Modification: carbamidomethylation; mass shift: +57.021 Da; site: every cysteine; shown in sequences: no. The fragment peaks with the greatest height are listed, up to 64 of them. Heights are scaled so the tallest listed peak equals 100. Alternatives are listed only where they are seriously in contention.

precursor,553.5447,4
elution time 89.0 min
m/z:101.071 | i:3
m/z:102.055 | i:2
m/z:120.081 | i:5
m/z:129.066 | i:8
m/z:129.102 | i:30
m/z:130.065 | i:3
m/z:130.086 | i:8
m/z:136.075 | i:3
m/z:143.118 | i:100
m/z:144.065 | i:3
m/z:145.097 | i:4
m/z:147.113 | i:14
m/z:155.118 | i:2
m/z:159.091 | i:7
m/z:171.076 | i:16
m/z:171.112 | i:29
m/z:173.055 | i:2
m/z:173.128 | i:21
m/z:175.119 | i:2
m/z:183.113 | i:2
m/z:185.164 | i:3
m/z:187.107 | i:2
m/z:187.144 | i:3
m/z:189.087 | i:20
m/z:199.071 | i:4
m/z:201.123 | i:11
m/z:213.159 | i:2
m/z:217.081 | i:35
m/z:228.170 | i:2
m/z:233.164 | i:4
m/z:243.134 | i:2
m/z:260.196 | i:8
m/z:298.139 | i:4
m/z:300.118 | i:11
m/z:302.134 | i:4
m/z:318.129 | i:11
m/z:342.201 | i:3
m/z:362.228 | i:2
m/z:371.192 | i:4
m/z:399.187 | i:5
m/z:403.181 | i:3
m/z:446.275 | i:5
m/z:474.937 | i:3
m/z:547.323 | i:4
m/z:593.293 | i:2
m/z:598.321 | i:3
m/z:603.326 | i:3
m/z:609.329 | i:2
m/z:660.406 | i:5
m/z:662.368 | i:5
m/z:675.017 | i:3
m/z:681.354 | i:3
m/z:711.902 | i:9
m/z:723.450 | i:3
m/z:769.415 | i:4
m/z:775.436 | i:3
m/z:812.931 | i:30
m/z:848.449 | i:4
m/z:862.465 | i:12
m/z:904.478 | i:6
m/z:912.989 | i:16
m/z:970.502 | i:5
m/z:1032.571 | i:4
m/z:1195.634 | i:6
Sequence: AVTDTVSDVKYKEDLTWLK
How sure: 99%
Mods: none | Precursor mass error: +1.2 ppm | Explained intensity: 82% | Cleavages seen: 17 of 18 | Organism: Homo sapiens | Neutral mass: 2210.150 Da
What each peak is:
- y1+, 147.113
- y2+, 260.196
- y3+, 446.275
- y4+, 547.323
- y5+, 660.406
- y6+, 775.436
- y7+, 904.478
- y8+, 1032.571
- y9+, 1195.634
- y9++, 598.321
- y10++, 662.368
- y11++, 711.902
- y11+++, 474.937
- y12++, 769.415
- y13++, 812.931
- y14++, 862.465
- y15++, 912.989
- y16++, 970.502
- b2+, 171.112
- y1-H2O+, 129.102
- y1-NH3+, 130.086
- a2+, 143.118
- int. VT-CO, 173.128
- int. VT-H2O, 183.113
- int. VS, 187.107
- int. TD-CO, 189.087
- int. TD-H2O, 199.071
- int. VT, 201.123
- int. TD, 217.081
- int. VK, 228.170
- int. TDT-H2O, 300.118
- int. VSD, 302.134
- int. TDT, 318.129
- int. DTVS, 403.181
- imm E, 102.055
- imm Y, 136.075
- imm W, 159.091

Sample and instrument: Organism: Homo sapiens. Digestion was done with trypsin. Peptide fragmentation: HCD.